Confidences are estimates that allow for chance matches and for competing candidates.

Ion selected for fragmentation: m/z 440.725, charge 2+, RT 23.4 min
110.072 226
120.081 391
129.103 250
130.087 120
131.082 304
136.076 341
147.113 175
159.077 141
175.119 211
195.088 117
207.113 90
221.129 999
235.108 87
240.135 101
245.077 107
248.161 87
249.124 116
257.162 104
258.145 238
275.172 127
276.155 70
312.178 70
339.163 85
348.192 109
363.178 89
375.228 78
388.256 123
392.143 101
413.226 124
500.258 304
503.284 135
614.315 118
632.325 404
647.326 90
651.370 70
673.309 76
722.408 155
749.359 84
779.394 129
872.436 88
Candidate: TFEDIQK, 0.99
Intensity explained: 53%; Bond coverage: 6 of 6; Organism: Moorella thermoacetica; Order not fixed by the main ion series: none
Assignments: 221.13 a2 | 632.33 y5 | 120.08 immonium F | 129.10 y1-H2O | 258.15 y2-NH3 | 147.11 y1 | 503.28 y4 | 779.39 y6 | 275.17 y2 | 388.26 y3 | 130.09 y1-NH3 | 614.32 y5-H2O | 249.12 b2 | 245.08 int(ED) | 257.16 y2-H2O | 392.14 int(FED)
Likely also present: YFHGPAFSTHR [z=3] - 175.12 y1 | 312.18 y2 | 413.23 y3 | 500.26 y4 | 647.33 y5 | 673.31 b6 | 872.44 y8

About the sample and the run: Organism of origin: Moorella thermoacetica ATCC 39073. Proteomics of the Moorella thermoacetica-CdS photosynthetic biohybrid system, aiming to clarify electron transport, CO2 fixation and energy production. Sample details: strain: ATCC 39073. The enzyme used for digestion was trypsin. Setup: Orbitrap Fusion Lumos, HCD.